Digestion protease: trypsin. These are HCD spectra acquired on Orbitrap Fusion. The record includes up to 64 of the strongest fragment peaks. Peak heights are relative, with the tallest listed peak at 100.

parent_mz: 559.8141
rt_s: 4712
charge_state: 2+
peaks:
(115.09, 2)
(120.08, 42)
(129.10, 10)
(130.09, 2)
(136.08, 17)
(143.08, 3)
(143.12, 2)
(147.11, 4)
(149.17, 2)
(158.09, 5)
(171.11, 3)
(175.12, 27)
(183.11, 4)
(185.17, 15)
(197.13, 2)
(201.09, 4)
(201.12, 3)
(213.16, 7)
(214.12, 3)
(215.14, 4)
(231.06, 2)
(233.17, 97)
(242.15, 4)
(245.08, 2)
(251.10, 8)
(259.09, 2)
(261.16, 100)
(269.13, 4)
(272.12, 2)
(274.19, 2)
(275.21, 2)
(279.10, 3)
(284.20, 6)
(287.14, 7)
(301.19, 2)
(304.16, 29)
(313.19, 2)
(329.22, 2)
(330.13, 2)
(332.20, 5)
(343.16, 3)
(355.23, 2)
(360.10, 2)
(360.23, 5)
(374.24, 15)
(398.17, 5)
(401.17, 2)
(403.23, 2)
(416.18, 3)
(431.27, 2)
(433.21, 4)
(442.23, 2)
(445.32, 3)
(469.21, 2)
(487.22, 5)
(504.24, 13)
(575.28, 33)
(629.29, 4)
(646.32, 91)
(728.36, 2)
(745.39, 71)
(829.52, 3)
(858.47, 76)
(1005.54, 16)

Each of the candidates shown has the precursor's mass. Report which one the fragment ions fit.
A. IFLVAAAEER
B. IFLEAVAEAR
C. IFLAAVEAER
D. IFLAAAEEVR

A fits best. The b and y ion matches total 11 for A, 6 for B, 8 for C and 8 for D.

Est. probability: 99%
Peak annotations: 115.09 -> int AA-CO | 120.08 -> immonium F | 143.08 -> int AA | 143.12 -> int VA-CO | 158.09 -> y1-NH3 | 171.11 -> int VA | 175.12 -> y1 | 185.17 -> int LV-CO | 201.09 -> int AE | 213.16 -> int LV | 214.12 -> int AAA | 233.17 -> a2 | 242.15 -> int VAA | 259.09 -> int EE | 261.16 -> b2 | 272.12 -> int AAE | 284.20 -> int LVA | 287.14 -> y2-NH3 | 304.16 -> y2 | 313.19 -> int VAAA | 330.13 -> int AEE | 343.16 -> int AAAE | 355.23 -> int LVAA | 360.23 -> int FLV | 374.24 -> b3 | 401.17 -> int AAEE | 416.18 -> y3-NH3 | 431.27 -> int FLVA | 433.21 -> y3 | 487.22 -> y4-NH3 | 504.24 -> y4 | 575.28 -> y5 | 629.29 -> y6-NH3 | 646.32 -> y6 | 728.36 -> y7-NH3 | 745.39 -> y7 | 858.47 -> y8 | 1005.54 -> y9